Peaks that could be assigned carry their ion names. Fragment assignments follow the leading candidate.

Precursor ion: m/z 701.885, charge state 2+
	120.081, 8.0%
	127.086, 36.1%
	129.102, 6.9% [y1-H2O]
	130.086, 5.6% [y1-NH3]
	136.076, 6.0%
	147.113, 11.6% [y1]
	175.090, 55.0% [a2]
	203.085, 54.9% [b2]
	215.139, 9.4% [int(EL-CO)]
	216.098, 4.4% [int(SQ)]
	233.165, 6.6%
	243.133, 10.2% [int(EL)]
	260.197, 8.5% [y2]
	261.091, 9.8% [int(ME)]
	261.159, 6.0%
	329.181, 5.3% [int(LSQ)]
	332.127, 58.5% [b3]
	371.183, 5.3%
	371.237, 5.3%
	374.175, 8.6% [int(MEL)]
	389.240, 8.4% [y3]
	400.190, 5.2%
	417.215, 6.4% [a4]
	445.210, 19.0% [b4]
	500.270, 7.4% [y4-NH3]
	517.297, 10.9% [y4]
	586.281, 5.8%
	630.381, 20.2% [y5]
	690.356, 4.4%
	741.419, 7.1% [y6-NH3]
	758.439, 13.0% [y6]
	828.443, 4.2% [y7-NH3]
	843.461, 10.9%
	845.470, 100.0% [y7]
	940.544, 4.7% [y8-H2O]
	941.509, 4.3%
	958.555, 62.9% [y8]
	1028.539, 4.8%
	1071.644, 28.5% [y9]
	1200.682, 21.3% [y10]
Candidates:
1. AMELLSQLQELK [very strong]
Theoretical neutral mass: 1401.7538 Da
Cleavages seen: 10 of 11
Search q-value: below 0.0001
Organism: Sordaria macrospora
Precursor neutral mass: 1401.755 Da

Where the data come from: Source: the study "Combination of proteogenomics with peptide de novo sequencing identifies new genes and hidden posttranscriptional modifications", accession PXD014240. The sample is from Sordaria macrospora. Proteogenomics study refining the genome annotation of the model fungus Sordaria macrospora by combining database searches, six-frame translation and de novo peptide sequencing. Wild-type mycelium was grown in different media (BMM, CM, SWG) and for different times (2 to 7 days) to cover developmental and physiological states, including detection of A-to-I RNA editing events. Proteins were subjected to digestion with trypsin.